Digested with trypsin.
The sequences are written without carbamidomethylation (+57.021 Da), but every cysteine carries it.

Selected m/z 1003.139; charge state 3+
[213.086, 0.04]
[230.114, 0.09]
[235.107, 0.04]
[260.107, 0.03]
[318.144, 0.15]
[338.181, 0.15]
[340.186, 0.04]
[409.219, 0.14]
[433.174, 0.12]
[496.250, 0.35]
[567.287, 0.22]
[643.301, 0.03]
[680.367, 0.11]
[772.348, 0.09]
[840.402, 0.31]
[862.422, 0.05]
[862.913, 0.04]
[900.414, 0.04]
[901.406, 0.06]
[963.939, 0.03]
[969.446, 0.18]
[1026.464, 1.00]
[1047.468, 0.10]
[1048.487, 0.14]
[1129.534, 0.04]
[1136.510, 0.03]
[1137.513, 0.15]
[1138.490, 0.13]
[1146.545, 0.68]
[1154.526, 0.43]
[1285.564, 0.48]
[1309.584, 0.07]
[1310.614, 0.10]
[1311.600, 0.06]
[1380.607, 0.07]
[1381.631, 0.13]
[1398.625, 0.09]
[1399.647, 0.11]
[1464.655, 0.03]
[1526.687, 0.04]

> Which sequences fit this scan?
YGPDPLEQFVYATQLMQGECLASAYR [high, 99%]

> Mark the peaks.
213.086 is internal PD, 230.114 is internal TQ, 235.107 is internal YA, 260.107 is internal MQ, 318.144 is b3, 338.181 is y2, 340.186 is internal PLE, 409.219 is y3, 433.174 is b4, 496.250 is y4, 567.287 is y5, 643.301 is b6, 680.367 is y6, 772.348 is b7, 840.402 is y7, 900.414 is b8, 969.446 is y8, 1026.464 is y9, 1047.468 is b9, 1136.510 is y10-H2O, 1146.545 is b10, 1154.526 is y10, 1285.564 is y11, 1381.631 is y12-NH3, 1464.655 is b13-NH3, 1526.687 is y13

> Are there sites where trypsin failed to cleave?
Zero missed sites.

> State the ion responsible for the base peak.
m/z 1026.464, ion y9, the last 9 residues (GECLASAYR), charge 1+.